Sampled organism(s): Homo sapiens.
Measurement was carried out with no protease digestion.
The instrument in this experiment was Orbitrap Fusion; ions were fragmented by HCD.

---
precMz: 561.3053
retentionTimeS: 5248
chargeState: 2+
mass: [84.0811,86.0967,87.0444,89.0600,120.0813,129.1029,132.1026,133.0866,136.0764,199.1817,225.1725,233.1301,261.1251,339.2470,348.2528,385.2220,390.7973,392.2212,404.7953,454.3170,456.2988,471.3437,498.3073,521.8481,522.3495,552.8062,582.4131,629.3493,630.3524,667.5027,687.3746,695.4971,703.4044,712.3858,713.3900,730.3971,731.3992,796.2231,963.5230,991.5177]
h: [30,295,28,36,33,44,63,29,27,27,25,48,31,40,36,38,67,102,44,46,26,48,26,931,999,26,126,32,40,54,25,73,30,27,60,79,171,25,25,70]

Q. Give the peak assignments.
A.
mz,ion
132.1026,y1
392.2212,y3
385.2220,b3
498.3073,b4
629.3493,b5
730.3971,b6
712.3858,b6-H2O
86.0967,imm. L/I
136.0764,imm. Y

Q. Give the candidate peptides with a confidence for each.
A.
- RLDLMTPYL - 0.99

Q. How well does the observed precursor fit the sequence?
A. m/z calculated: 561.3048. Resulting error: +0.9 ppm.